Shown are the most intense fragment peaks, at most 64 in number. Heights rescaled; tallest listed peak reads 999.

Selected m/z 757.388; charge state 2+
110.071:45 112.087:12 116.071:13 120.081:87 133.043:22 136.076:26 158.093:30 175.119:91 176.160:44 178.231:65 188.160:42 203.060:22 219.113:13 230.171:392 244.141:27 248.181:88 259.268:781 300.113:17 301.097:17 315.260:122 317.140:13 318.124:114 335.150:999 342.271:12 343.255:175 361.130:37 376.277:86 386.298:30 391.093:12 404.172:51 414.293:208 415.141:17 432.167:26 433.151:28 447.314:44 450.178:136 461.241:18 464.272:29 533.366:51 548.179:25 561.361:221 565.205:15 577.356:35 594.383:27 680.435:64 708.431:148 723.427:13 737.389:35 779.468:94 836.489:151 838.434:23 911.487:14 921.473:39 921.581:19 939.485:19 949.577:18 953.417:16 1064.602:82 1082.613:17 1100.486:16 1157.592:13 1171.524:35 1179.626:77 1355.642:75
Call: [TMT6plex]-LAFFAGIDN[Deamidated]C[Carbamidomethyl]R
Match probability: 0.99
Alternative assignments: -
Modifications: a TMT 6/10/11-plex tag on the N-terminus, deamidation on N9 and carbamidomethylation on C10
Calculated monoisotopic mass: 1512.7598 Da
Intensity explained: 66%
Protein: 3-hydroxyacyl-[acyl-carrier-protein] dehydratase FabZ (fabZ, P94584)
Organism: Bacillus subtilis
Neutral mass: 1512.761 Da
Peak assignments: 175.12 (y1), 335.15 (y2), 450.18 (y3), 565.21 (y4), 953.42 (y8), 1100.49 (y9), 1171.52 (y10), 343.26 (b1), 414.29 (b2), 561.36 (b3), 708.43 (b4), 779.47 (b5), 836.49 (b6), 949.58 (b7), 1064.60 (b8), 1179.63 (b9), 158.09 (y1-NH3), 317.14 (y2-H2O), 318.12 (y2-NH3), 432.17 (y3-H2O), 433.15 (y3-NH3), 548.18 (y4-NH3), 315.26 (a1), 386.30 (a2), 533.37 (a3), 680.44 (a4), 921.58 (a7), 219.11 (int(AF)), 391.09 (int(DN[Deamidated]C[Carbamidomethyl])), 112.09 (immonium R-NH3), 120.08 (immonium F), 133.04 (immonium C(cam)), 230.17 (tag ion)

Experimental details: The sample derives from Bacillus subtilis PY79. Sample details: strain: PY79; material: mature spores; extract: high pH reversed-phase peptide fraction; fraction: 6. The digest was prepared with trypsin. Note that the instrument was Orbitrap Fusion.